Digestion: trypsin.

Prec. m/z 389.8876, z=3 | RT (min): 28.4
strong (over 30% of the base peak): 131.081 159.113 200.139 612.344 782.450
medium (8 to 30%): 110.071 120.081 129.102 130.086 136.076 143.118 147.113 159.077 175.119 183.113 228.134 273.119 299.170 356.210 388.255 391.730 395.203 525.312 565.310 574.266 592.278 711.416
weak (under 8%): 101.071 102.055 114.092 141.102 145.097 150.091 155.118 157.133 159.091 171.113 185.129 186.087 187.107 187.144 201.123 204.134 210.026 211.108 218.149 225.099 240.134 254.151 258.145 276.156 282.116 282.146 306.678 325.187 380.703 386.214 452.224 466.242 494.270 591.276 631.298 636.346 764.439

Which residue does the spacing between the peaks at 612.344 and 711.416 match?
The observed gap, 99.072, agrees with the residue mass of valine (V), 99.068.

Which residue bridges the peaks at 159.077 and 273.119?
The gap amounts to 114.042; the matching residue is asparagine (N) at residue mass 114.043.

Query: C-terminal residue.
Lysine, i.e. K.

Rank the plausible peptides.
SANLAVSHGLAK
Estimated confidence: high

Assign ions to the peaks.
a(2) (131.081); y(2)-H2O (200.139); internal VS-CO (159.113); y(6) (612.344); y(8) (782.450); b(2) (159.077); y(1)-H2O (129.102); y(1) (147.113); y(7) (711.416); internal NL (228.134); y(4) (388.255); imm. H (110.071); y(1)-NH3 (130.086); internal AV-CO (143.118); y(5) (525.312); internal ANL (299.170); y(7)^2+ (356.210); y(8)^2+ (391.730); internal AVSH (395.203); b(3) (273.119); internal VS (187.107); internal AVS (258.145); y(2) (218.149); y(6)^2+ (306.678); internal LA (185.129); internal AN (186.087); internal AVS-H2O (240.134); internal LA-CO (157.133); internal SH (225.099); internal AV (171.113); y(2)-NH3 (201.123); y(8)-H2O (764.439)

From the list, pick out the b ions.
b2 and b3.